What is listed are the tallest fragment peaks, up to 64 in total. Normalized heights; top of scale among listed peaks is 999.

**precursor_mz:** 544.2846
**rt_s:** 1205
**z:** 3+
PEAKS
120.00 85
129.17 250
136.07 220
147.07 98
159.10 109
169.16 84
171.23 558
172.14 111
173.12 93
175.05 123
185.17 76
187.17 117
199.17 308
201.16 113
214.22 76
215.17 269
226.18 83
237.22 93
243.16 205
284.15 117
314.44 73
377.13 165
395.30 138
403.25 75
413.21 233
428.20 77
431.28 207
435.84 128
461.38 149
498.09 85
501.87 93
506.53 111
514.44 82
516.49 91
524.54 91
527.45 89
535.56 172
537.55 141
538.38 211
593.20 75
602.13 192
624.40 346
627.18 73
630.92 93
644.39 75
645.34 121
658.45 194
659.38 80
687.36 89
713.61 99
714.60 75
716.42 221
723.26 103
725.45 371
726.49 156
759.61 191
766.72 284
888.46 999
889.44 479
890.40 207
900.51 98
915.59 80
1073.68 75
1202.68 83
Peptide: VSELEASNEQLQRK
Conf.: confident
Mods: none
Protein: Uncharacterized protein (A0A913XQA7)
Organism: Exaiptasia diaphana
Measured neutral mass: 1629.832 Da
Interpreted peaks:
129.17	y1-18
147.07	y1
159.10	a2
169.16	b2-18
187.17	b2
413.21	y3-18
431.28	y3
501.87	y8^2+
537.55	y9^2+
538.38	precursor-18^3+
602.13	y10^2+
658.45	y11^2+
716.42	b7
723.26	y12^2+
766.72	y13^2+
915.59	y7
1073.68	y9
1202.68	y10

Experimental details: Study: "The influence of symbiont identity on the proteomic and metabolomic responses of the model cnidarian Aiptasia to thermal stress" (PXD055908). The sample is from Exaiptasia diaphana. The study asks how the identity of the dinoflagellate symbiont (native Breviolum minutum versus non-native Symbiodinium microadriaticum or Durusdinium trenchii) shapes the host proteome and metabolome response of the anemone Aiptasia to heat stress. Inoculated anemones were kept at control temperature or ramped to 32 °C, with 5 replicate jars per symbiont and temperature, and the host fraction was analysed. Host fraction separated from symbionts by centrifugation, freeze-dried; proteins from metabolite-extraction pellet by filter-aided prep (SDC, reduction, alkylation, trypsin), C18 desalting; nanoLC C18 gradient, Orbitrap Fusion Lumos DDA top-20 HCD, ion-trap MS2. enzyme=trypsin. Instrument = Orbitrap Fusion Lumos; fragmentation = HCD. The fragment scans are low resolution (about ±0.5 m/z).